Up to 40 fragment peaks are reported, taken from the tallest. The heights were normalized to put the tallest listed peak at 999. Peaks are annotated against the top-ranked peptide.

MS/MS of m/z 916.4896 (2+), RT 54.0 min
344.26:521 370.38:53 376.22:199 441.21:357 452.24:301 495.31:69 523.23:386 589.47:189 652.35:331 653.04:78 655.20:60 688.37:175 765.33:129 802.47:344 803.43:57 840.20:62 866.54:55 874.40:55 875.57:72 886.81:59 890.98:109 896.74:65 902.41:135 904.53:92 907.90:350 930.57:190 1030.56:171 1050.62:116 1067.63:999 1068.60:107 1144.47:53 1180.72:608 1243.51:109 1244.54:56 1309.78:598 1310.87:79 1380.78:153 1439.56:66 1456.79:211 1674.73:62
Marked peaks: 376.22 is y1 +K(+229.16), 589.47 is y3 +NV, 688.37 is y4 +V, 802.47 is y5 +N, 930.57 is y6 +Q, 1067.63 is y7 +H, 1180.72 is y8 +L, 1309.78 is y9 +E, 1380.78 is y10 +A, 452.24 is b2 +(+229.16)-AC(+47.98), 523.23 is b3 +A, 652.35 is b4 +E, 765.33 is b5 +L, 902.41 is b6 +H, 1030.56 is b7 +Q, 1144.47 is b8 +N, 1243.51 is b9 +V, 1456.79 is b11 +NV, 1050.62 is y7-NH3, 1439.56 is b11-NH3, 495.31 is a3, 874.40 is a6, 907.90 is precursor-H2O++, 803.43 is y5 isotope, 1068.60 is y7 isotope, 1244.54 is b9 isotope, 1310.87 is y9 isotope
Rank 1: (+229.16)-AC(+47.98)AELHQNVNVK(+229.16)
Match confidence: 90%
Modified residues: a TMT 6/10/11-plex tag on the N-terminus, trioxidation on C2 and a TMT 6/10/11-plex tag on K12; Elemental formula: C71[13C]8H132N20[15N]2O25S; Error: -0.9 ppm; Intensity explained: 79%; From protein: Vacuolar protein sorting-associated protein 35 (VPS35, Q96QK1); Location: 285-296; Observed mass: 1830.965 Da; Order not shown by the fragments: A1-C2, N10-V11

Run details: Species of origin: Homo sapiens. Sample conditions: fraction: 18. Enzymatic digestion was performed using trypsin. The peptide ions were fragmented by CID; the mass spectrometer was Orbitrap Fusion Lumos. Fragment m/z values are accurate only to about 0.5.